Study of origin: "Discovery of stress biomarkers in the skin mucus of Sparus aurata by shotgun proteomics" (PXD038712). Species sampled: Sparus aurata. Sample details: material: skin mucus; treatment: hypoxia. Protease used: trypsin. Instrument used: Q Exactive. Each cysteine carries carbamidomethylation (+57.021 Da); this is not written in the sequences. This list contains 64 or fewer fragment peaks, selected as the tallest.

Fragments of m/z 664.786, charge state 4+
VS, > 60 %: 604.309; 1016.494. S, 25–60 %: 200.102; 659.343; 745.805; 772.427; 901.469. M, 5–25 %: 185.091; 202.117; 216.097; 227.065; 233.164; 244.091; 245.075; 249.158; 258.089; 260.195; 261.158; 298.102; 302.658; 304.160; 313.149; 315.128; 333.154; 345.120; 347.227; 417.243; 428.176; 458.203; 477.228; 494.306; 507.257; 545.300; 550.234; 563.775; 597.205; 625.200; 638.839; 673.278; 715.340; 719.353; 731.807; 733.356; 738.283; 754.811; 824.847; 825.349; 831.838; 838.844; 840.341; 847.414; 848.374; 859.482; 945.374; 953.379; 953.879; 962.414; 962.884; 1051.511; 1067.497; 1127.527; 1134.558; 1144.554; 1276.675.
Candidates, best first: {"EDCTHINFRGDYWNDEPCSLK": 0.99}
Modifications: only the fixed ones | Chemical formula: C113H162N32O39S2 | Intensity explained: 39% | Cleavages seen: 10 of 20 | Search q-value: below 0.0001 | From protein: Galactose-specific lectin nattectin-like (LOC115585363, A0A671YZS4) | Position in protein: 147-167 | Taxon: Sparus aurata | Neutral mass: 2655.115 Da
Fragment ions: 227.07 = b2-H2O | 245.08 = b2 | 260.20 = y2 | 302.66 = y5(2+) | 345.12 = PCS internal | 347.23 = y3 | 458.20 = PCSL internal | 507.26 = y4 | 604.31 = y5 | 625.20 = b5-H2O | 673.28 = b11(2+) | 715.34 = y6-H2O | 733.36 = y6 | 738.28 = b6-H2O | 745.81 = b12-H2O(2+) | 754.81 = b12(2+) | 838.84 = b13-H2O(2+) | 848.37 = y7 | 953.38 = b15-H2O(2+) | 953.88 = b15-NH3(2+) | 962.41 = y8